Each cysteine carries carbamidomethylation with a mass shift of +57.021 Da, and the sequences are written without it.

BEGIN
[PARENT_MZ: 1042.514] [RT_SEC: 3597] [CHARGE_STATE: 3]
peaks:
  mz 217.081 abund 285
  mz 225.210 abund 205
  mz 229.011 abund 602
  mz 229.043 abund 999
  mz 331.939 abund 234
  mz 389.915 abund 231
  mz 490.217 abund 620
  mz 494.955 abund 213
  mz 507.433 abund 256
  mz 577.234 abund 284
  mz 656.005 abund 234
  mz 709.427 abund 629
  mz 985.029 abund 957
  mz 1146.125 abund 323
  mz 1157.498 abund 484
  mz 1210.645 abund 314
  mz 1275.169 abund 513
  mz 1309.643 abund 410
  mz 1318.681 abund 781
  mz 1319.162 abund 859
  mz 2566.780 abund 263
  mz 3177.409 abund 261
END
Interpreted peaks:
mz,ion
490.217,y(5)+
1157.498,y(11)+
709.427,b(6)+
985.029,b(19)++
1146.125,b(22)++
1210.645,b(23)++
1275.169,b(24)++
1318.681,b(25)++
1309.643,b(25)-H2O++
Suggested sequence: KQLPLEPESPSGQVGPRPAPPQEESPSSEA [60%]; else something else [40%]
Neutral mass: 3124.520 Da

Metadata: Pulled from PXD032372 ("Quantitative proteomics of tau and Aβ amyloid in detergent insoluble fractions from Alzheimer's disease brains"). The sample was taken from Homo sapiens. Sample conditions: material: frontal cortex; clinical group: Alzheimer's disease. Digest: Lys-N. Which instrument and fragmentation? Orbitrap Eclipse and HCD.